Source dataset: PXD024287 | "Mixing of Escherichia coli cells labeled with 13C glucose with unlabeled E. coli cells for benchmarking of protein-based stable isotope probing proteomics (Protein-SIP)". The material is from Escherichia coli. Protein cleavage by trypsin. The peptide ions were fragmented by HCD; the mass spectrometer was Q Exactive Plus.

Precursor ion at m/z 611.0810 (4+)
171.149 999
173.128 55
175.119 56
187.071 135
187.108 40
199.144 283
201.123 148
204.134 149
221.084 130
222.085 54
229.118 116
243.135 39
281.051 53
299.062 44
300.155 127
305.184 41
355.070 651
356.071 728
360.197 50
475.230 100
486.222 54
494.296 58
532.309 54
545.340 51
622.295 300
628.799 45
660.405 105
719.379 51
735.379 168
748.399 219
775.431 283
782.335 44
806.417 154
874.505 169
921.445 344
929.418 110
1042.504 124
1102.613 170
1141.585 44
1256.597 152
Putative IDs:
  VVSGGTDNHLFLVDLVDKNLTGK: 90%
Molecular formula: C108H177N29O35
Calculated monoisotopic mass: 2440.2962 Da
Precursor mass error: -0.5 ppm
Explained intensity: 43%
Bonds covered: 10 of 22
Source protein: Serine hydroxymethyltransferase (glyA, Q8XA55)
Species: Escherichia coli
Measured neutral mass: 2440.295 Da
Order taken from the database: G4-V13, N19-L20, G22-K23
Peak assignments: y2 204.134 | y3 305.184 | y5 532.309 | y6 660.405 | y7 775.431 | y8 874.505 | y9 2+ 494.296 | y10 1102.613 | y20 3+ 719.379 | y21 3+ 748.399 | b2 199.144 | y2-NH3 187.108 | y4-NH3 2+ 201.123 | a2 171.149 | int(DL) 229.118